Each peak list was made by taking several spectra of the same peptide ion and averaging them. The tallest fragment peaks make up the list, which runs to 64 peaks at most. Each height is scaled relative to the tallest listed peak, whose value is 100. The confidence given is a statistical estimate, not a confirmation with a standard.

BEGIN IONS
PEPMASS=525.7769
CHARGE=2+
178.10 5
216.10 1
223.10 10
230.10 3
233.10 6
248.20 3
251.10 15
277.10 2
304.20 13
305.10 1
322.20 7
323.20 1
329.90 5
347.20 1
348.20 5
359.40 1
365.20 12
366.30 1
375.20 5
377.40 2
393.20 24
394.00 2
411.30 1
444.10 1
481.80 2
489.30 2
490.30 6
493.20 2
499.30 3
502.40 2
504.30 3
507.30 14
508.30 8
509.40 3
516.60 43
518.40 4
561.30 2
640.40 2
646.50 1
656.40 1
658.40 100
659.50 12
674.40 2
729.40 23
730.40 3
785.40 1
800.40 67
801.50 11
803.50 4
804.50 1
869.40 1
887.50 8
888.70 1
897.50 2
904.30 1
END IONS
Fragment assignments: a2 at 223.10, y2-H2O at 230.10, b2-H2O at 233.10, y2 at 248.20, b2 at 251.10, b3-H2O at 304.20, b3 at 322.20, y6 2+ at 329.90, a4 or y7 2+ at 365.20, b4-H2O at 375.20, y3 at 377.40, b4 at 393.20, p-H2O 2+ at 516.60, y6 at 658.40, y6 13C at 659.50, b7 at 674.40, y7 at 729.40, y7 13C at 730.40, y8 at 800.40, y8 13C at 801.50, b8 at 803.50, b8 13C at 804.50, y9 at 887.50
Candidate: YSAAPALETK
Confidence in the match: 99%
Other possibilities: none found
Calculated mass: 1049.5393 Da
Matched intensity: 82%
Backbone bonds with an ion: 6 of 9

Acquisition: Sample organism: Schizosaccharomyces pombe. Fragmentation was carried out by CID. Fragments were measured at unit resolution, so match them within 0.5 m/z.